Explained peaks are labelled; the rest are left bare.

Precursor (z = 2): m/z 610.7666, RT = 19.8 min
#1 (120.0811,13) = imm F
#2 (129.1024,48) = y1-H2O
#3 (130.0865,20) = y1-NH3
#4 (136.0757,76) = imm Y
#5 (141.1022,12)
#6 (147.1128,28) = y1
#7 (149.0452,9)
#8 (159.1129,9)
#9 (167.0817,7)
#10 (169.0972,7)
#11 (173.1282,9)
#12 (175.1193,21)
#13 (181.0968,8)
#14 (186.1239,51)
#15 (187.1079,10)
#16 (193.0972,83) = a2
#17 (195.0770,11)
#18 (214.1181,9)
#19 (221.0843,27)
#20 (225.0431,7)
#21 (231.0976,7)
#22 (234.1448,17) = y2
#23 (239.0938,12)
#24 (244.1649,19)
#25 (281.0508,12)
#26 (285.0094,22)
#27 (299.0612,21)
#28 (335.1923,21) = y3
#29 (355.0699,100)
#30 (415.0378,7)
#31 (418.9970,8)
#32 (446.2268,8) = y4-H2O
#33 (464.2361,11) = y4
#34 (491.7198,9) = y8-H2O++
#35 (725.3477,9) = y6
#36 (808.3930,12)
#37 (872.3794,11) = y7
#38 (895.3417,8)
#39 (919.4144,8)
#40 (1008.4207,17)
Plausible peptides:
1. GYQM[+15.9949]NFETSK	99%
PTMs: oxidation on M4
Formula: C52H77N13O19S
Calculated mass: 1219.5179 Da
Error: +0.6 ppm
Explained intensity: 44%
Bond coverage: 6 of 9
Protein's organism: Mus musculus
Neutral mass: 1219.519 Da
Cleavage: one end was not made by the enzyme
Residues the ladder does not order: G1-Q3, N5-F6

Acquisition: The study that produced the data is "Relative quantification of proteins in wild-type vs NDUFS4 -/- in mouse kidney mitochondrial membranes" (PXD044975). The material is from Mus musculus. Sample details: material: kidney mitochondrial membranes; genotype: wild type; health: healthy; time: age 4-5 weeks. The proteins had been digested by trypsin. The instrument in this experiment was Q Exactive HF; ions were fragmented by HCD.